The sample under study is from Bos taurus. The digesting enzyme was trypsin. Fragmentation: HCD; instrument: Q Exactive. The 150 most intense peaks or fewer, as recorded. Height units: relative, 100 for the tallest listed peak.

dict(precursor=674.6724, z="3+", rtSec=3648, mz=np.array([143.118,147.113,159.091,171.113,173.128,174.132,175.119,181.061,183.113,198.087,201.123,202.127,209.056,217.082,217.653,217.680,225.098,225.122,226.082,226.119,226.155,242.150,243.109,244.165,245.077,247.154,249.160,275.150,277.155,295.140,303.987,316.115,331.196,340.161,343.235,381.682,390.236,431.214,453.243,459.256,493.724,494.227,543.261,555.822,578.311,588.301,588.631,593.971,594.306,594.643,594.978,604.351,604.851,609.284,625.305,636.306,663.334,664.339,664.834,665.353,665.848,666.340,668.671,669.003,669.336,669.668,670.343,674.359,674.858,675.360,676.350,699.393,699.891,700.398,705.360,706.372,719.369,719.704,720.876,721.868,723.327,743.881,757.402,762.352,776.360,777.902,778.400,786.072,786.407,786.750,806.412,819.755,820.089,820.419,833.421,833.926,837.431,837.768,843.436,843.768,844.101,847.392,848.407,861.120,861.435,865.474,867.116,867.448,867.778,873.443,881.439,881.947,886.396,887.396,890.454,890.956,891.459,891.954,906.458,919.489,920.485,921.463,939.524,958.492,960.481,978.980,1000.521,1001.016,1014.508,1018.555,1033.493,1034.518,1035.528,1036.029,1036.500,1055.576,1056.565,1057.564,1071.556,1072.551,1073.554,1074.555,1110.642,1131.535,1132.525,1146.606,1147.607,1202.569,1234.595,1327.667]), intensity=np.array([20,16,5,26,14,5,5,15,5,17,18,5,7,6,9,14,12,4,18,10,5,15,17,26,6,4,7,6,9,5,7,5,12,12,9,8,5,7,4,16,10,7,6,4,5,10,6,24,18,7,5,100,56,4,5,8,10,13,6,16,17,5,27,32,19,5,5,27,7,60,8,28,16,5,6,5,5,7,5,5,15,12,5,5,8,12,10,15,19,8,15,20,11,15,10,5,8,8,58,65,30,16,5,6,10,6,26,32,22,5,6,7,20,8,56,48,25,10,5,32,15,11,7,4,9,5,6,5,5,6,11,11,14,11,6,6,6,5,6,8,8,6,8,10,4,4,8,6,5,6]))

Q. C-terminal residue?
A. Lysine, symbol K.

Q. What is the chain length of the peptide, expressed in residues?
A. 18 residues long.

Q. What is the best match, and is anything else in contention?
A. QNPQNIGDHVLTC(cam)TLSPK [99%]

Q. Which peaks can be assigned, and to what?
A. 147.113 -> y1; 225.098 -> b2-H2O; 226.082 -> b2-NH3; 226.155 -> y2-H2O; 243.109 -> b2; 244.165 -> y2; 331.196 -> y3; 340.161 -> b3; 453.243 -> internal PQNI; 493.724 -> b9-H2O++; 494.227 -> b9-H2O++ iso1; 543.261 -> b10-H2O++; 578.311 -> y10++; 593.971 -> y16+++; 594.306 -> y16+++ iso1; 594.643 -> y16+++ iso2; 594.978 -> y16+++ iso3; 664.339 -> y12++; 668.671 -> precursor-H2O+++; 669.003 -> precursor-H2O+++ iso1; 669.336 -> precursor-H2O+++ iso2; 669.668 -> precursor-H2O+++ iso3; 705.360 -> y6; 720.876 -> y13++; 777.902 -> y14++; 778.400 -> y14++ iso1; 806.412 -> y7; 833.421 -> y15-NH3++; 833.926 -> y15-NH3++ iso1; 881.439 -> y16-H2O++; 881.947 -> y16-NH3++; 890.454 -> y16++; 890.956 -> y16++ iso1; 891.459 -> y16++ iso2; 891.954 -> y16++ iso3; 919.489 -> y8; 920.485 -> y8 iso1; 1018.555 -> y9; 1327.667 -> y12